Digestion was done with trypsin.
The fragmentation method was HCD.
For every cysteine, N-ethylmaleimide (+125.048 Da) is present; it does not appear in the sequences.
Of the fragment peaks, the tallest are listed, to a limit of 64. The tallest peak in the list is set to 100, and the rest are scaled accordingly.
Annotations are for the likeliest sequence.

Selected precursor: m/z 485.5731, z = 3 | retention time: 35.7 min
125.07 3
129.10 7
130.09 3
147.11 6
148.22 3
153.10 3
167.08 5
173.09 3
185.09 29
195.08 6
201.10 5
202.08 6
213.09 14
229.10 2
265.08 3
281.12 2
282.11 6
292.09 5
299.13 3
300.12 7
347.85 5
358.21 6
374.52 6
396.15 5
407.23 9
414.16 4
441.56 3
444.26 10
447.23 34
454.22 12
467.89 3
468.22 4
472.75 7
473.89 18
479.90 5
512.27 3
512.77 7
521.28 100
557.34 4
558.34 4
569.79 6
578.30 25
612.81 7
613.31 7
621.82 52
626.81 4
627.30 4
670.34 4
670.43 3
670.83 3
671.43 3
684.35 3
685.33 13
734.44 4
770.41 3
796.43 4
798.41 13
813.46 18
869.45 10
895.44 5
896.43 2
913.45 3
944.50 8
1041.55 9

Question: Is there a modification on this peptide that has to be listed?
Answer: No reportable modification.

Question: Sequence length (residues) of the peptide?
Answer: 13 residues long.

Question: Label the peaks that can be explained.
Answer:
521.28	y(9)++
621.82	y(11)++
447.23	y(12)+++
185.09	a(2)
578.30	y(10)++
813.46	y(7)
213.09	b(2)
1041.55	y(9)
407.23	y(7)++
944.50	y(8)
512.77	y(9)-NH3++
613.31	y(11)-NH3++
472.75	y(8)++
300.12	b(3)
612.81	y(11)-H2O++
129.10	y(1)-H2O
282.11	b(3)-H2O
202.08	internal SN
147.11	y(1)
569.79	y(10)-NH3++
195.08	b(2)-H2O
358.21	y(3)
479.90	prec-NH3+++
396.15	b(4)-H2O
201.10	internal PM-CO
796.43	y(7)-NH3
670.34	y(12)++
414.16	b(4)
130.09	y(1)-NH3
299.13	internal PSN
684.35	internal PMGLRE
512.27	y(9)-H2O++
281.12	internal PSN-H2O
229.10	internal PM

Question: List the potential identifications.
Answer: DPSNPMGLREPNK, probability 99%